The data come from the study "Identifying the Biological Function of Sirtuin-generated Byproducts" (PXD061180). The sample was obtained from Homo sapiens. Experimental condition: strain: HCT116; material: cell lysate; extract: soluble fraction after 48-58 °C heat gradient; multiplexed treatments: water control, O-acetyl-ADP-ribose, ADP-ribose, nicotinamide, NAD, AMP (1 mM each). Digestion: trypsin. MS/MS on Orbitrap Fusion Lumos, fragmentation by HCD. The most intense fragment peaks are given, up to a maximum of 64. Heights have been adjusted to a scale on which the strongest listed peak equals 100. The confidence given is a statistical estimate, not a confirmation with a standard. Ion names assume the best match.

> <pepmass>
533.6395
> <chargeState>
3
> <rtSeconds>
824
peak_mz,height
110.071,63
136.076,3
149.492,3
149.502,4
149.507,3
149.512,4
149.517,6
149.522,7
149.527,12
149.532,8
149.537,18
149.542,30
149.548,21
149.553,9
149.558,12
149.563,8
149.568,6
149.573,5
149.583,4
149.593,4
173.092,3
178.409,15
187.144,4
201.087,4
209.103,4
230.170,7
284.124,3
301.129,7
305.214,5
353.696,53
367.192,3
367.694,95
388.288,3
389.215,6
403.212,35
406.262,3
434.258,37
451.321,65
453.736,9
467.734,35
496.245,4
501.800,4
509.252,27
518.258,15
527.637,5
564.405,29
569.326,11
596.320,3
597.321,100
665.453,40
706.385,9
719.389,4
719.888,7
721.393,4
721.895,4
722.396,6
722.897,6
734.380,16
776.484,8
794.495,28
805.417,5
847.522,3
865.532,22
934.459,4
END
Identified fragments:
ion	m/z
y1 +K[TMTpro]	451.32
y2 +I	564.41
y3 +T	665.45
y4 +E	794.50
y5 +A	865.53
y6²⁺ +H	501.80
b1 +[TMTpro]-E	434.26
b2 +Y	597.32
b3 +H	734.38
b3²⁺	367.69
b4 +A	805.42
b4²⁺	403.21
b5 +E	934.46
b5²⁺	467.73
b6²⁺ +T	518.26
y4-H2O	776.48
y5-H2O	847.52
b6-H2O²⁺	509.25
a1	406.26
a2	569.33
a3	706.39
p-H2O³⁺	527.64
internal-AE-CO	173.09
internal-AE	201.09
internal-HA	209.10
internal-YH	301.13
H immonium	110.07
Y immonium	136.08
tag ion	305.21
First choice: [TMTpro]-EYHAETIK[TMTpro] (prob. 0.99)
Calculated mass: 1597.8961 Da
Intensity explained: 69%
Backbone bonds with an ion: 7 of 7
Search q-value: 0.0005
Source protein: Pyruvate kinase PKM (PKM, P14618)
Protein positions: 82-89
Species: Homo sapiens
Precursor neutral mass: 1597.897 Da
Stretches of unproven order: none